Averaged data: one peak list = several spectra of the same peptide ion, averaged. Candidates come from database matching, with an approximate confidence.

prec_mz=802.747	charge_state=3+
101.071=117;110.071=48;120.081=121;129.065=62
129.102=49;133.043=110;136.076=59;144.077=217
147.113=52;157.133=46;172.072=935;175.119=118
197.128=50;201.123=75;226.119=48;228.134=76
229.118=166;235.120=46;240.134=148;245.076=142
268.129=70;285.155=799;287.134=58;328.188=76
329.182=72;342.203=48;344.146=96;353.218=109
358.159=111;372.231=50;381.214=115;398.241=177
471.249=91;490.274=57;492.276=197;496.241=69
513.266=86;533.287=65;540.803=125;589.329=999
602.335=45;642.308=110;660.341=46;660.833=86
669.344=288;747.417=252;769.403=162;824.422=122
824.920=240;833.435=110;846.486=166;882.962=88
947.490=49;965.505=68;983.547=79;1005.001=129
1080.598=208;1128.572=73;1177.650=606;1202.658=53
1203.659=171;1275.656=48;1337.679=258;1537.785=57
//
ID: (carb)-QLLDEVQSIC(cam)PPHVTIMQVR (confidence 0.99)
PTMs: carbamylation on the N-terminus and carbamidomethylation on C10
Calculated monoisotopic mass: 2405.2195 Da
Matched intensity: 85%
Protein match: UTP--glucose-1-phosphate uridylyltransferase (galU, P0AEP3)
Position in protein: 89-108
Residues the ladder does not order: S8-I9, T15-I16, M17-V19
What each peak is: 589.329 is y10²⁺ | 172.072 is b1 | 285.155 is b2 | 1177.650 is y10 | 669.344 is y11²⁺ | 1337.679 is y11 | 747.417 is y6 | 824.920 is y14-NH3²⁺ | 144.077 is a1 | 1080.598 is y9 | 492.276 is y8²⁺ | 398.241 is b3 | 229.118 is LD internal | 846.486 is y7 | 769.403 is y13²⁺ | 245.076 is DE internal | 1005.001 is y17²⁺ | 540.803 is y9²⁺ | 824.422 is y14-H2O²⁺ | 175.119 is y1 | 101.071 is immonium Q | 381.214 is b3-NH3 | 358.159 is LDE internal | 833.435 is y14²⁺ | 642.308 is b5 | 133.043 is immonium C(cam) | 344.146 is DEV internal | 471.249 is LLDE internal | 882.962 is y15²⁺ | 513.266 is b4 | 660.833 is y11-NH3²⁺ | 983.547 is y8 | 228.134 is VQ internal | 201.123 is SI internal | 329.182 is QSI internal | 268.129 is b2-NH3 | 496.241 is b4-NH3 | 533.287 is y4 | 1537.785 is y13 | 947.490 is y16²⁺ | 110.071 is immonium H | 342.203 is LLD internal | 235.120 is PH internal | 660.341 is y11-H2O²⁺

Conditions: Source species: Escherichia coli. Fragmentation was carried out by HCD.